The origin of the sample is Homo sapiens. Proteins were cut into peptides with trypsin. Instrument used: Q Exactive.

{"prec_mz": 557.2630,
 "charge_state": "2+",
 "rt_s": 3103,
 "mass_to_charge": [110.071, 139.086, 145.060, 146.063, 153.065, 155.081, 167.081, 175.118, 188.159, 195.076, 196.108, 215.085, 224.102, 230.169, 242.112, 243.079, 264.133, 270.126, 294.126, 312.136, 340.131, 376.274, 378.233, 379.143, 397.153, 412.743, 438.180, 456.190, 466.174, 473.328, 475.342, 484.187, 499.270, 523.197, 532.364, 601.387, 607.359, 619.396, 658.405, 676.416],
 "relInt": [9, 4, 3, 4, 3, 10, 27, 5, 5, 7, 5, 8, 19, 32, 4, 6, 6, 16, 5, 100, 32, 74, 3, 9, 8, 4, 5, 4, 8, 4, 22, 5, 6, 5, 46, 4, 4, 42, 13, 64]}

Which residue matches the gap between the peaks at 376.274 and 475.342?
It works out to 99.068, which fits valine (V) (residue mass 99.068).

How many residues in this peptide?
A total of 8 residues.

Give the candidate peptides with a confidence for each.
  [+42.0106]-MS[+79.9663]PGSGVK[+229.1629] - 99%

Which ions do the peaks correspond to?
| m/z | ion |
|---|---|
| 145.060 | GS internal |
| 146.063 | a1 |
| 155.081 | PG internal |
| 224.102 | PGS-H2O internal |
| 230.169 | intact tag |
| 242.112 | PGS internal |
| 243.079 | b2-H3PO4 |
| 340.131 | b3-H3PO4 |
| 376.274 | y1 |
| 378.233 | y6-H2O 2+ |
| 397.153 | b4-H3PO4 |
| 475.342 | y2 |
| 484.187 | b5-H3PO4 |
| 532.364 | y3 |
| 601.387 | y4-H2O |
| 619.396 | y4 |
| 658.405 | y5-H2O |
| 676.416 | y5 |

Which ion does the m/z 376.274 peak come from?
The peak at m/z 376.274 is y1: the last residue (K), charge 1+.

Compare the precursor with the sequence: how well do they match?
Calculation gives m/z 557.2643, hence an error of -2.3 ppm.

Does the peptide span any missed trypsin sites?
No.